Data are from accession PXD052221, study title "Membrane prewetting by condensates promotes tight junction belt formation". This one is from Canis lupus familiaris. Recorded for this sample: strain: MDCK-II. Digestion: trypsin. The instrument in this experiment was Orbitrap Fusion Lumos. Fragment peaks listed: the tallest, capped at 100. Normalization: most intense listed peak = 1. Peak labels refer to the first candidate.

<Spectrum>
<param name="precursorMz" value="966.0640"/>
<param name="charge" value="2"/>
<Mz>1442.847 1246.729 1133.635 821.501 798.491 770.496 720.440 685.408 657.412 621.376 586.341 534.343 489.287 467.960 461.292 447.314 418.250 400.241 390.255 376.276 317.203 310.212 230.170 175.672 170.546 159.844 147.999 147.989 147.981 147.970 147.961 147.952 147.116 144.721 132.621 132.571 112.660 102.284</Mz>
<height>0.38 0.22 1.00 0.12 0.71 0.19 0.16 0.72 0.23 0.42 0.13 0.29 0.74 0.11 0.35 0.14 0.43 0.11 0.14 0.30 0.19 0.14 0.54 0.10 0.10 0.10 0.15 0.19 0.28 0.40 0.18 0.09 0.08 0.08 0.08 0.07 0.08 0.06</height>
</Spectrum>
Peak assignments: 376.276 (y(1)), 447.314 (y(2)), 534.343 (y(3)), 621.376 (y(4)), 720.440 (y(5)), 821.501 (y(6)), 1133.635 (y(9)), 1246.729 (y(10)), 1442.847 (y(12)), 317.203 (b(1)), 418.250 (b(2)), 489.287 (b(3)), 586.341 (b(4)), 685.408 (b(5)), 798.491 (b(6)), 400.241 (b(2)-H2O), 390.255 (a(2)), 461.292 (a(3)), 657.412 (a(5)), 770.496 (a(6)), 310.212 (internal-PVL), 230.170 (cleaved tag)
Top hit: (+229.16)-STAPVLPTNTVSSAK(+229.16)
Confidence: near certain
Modifications: a TMT 6/10/11-plex tag on the N-terminus and a TMT 6/10/11-plex tag on K15 | Calculated monoisotopic mass: 1930.1141 Da | Mass error: -0.3 ppm | Intensity explained: 78% | Observed mass: 1930.113 Da | Order taken from the database: P7-N9